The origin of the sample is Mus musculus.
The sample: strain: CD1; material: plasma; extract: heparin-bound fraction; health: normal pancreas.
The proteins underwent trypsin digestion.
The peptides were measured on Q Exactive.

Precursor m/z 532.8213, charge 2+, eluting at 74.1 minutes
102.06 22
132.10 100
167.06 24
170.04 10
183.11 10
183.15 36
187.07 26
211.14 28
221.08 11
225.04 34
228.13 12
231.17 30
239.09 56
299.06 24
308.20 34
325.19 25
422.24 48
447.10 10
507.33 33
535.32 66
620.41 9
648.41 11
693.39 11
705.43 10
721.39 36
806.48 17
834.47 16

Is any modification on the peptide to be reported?
The answer is no.

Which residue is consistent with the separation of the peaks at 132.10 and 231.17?
The separation is 99.07, consistent with valine (V) at residue mass 99.07.

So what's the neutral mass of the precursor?
Using (m/z − 1.00728) × 2, the mass is 1063.628 Da.

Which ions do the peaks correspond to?
  132.10 y1
  231.17 y2
  211.14 b2
  308.20 b3
  535.32 b5
  648.41 b6
  705.43 b7
  834.47 b8
  183.15 a2
  507.33 a5
  620.41 a6
  806.48 a8
  187.07 internal GE
  228.13 internal LN
  325.19 internal PLN
  422.24 internal PPLN
  102.06 imm. E

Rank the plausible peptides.
LPPLNIGEVL (confident)

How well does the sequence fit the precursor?
Taking 532.8211 as the calculated m/z, the error equals +0.3 ppm.